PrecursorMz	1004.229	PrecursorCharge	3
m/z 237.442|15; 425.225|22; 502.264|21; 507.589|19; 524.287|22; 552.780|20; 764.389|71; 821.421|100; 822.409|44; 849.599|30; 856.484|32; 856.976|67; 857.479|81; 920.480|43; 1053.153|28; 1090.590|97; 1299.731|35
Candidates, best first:
1. KEVVEAVTIVETPPMVVVGIVGYVETPR (prob. 90%)
Modified residues: none
Monoisotopic mass: 3009.6460 Da
Backbone bonds with an ion: 7 of 27
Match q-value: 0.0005
Taxon: Mus musculus
Neutral mass: 3009.665 Da
Assigned peaks:
502.264 → y4
764.389 → y6
821.421 → y7
920.480 → y8
1090.590 → y10
856.976 → y16++
856.484 → b8
425.225 → int PPMV
857.479 → y16++ M+1

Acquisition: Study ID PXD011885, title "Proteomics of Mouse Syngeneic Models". The sample was taken from Mus musculus. Enzymatic digestion was performed using trypsin. MS/MS on Q Exactive, fragmentation by HCD.